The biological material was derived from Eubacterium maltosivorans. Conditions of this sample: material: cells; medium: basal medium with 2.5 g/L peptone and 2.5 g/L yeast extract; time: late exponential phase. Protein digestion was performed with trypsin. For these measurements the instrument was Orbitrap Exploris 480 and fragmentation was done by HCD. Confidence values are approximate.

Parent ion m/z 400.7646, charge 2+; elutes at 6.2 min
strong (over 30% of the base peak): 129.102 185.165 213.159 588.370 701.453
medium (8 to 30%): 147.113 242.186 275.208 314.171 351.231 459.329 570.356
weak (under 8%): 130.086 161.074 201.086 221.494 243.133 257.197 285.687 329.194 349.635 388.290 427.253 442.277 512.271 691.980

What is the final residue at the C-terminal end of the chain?
The residue is lysine (K).

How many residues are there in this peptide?
The peptide has 7 residues.

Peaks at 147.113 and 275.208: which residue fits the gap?
Taking the difference yields 128.095, in agreement with lysine (K), residue mass 128.095.

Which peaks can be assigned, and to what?
m/z 147.11: y1 +K
m/z 275.21: y2 +K
m/z 388.29: y3 +I
m/z 459.33: y4 +A
m/z 588.37: y5 +E
m/z 701.45: y6 +L
m/z 351.23: y6²⁺
m/z 213.16: b2 +VL
m/z 129.10: y1-H2O
m/z 130.09: y1-NH3
m/z 257.20: y2-H2O
m/z 570.36: y5-H2O
m/z 285.69: y5-H2O²⁺
m/z 185.17: a2
m/z 201.09: EA internal
m/z 242.19: IK internal
m/z 243.13: LE internal
m/z 314.17: LEA internal
m/z 427.25: LEAI internal

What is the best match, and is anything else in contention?
VLEAIKK 98%

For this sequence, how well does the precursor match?
Calculated m/z: 400.7656; error: -2.6 ppm.

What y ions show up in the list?
y1, y2, y3, y4, y5 and y6.

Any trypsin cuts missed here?
1 left uncut: after K6.